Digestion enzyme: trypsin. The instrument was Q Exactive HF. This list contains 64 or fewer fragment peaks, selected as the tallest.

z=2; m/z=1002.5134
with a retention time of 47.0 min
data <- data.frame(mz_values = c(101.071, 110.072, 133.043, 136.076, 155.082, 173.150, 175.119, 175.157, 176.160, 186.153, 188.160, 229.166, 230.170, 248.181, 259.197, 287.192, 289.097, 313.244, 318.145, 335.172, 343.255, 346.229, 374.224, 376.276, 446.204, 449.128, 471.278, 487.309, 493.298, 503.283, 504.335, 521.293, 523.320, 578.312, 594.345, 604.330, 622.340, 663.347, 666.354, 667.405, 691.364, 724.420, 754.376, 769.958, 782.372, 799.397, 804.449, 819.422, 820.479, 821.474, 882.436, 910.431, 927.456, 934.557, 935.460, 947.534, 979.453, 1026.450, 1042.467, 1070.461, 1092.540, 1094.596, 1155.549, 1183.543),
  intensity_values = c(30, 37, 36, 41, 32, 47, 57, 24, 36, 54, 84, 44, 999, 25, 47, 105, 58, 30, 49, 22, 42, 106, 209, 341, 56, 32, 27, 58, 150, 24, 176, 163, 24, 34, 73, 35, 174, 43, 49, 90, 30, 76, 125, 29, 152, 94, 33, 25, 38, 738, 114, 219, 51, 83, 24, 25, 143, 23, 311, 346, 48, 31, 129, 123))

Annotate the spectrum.
101.071  immonium Q
133.043  immonium C(cam)
136.076  immonium Y
155.082  int. PG
230.170  cleaved tag
259.197  a1
287.192  b1
289.097  int. C[Carbamidomethyl]Q
318.145  int. PGY
346.229  a2
374.224  b2
376.276  y1
446.204  int. PGYQ
449.128  int. C[Carbamidomethyl]QC[Carbamidomethyl]
487.309  y2-17
493.298  a3
503.283  b3-18
504.335  y2
521.293  b3
594.345  a4
604.330  b4-18
622.340  b4
667.405  y3
724.420  y4
754.376  a5
782.372  b5
804.449  y5-17
821.474  y5
882.436  a6
910.431  b6
934.557  y6
1042.467  a7
1070.461  b7
1094.596  y7
1155.549  a8
1183.543  b8

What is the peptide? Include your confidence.
[TMT6plex]-GSFTC[Carbamidomethyl]QC[Carbamidomethyl]LPGYQK[TMT6plex], 99%

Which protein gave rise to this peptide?
EGF-containing fibulin-like extracellular matrix protein 1 (Efemp1, Q8BPB5), residues 195 to 207.

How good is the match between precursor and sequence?
Since the calculated m/z is 1002.5078, the error works out to +5.6 ppm.

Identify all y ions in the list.
y1, y2, y3, y4, y5, y6 and y7.

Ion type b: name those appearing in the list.
b1, b2, b3, b4, b5, b6, b7 and b8.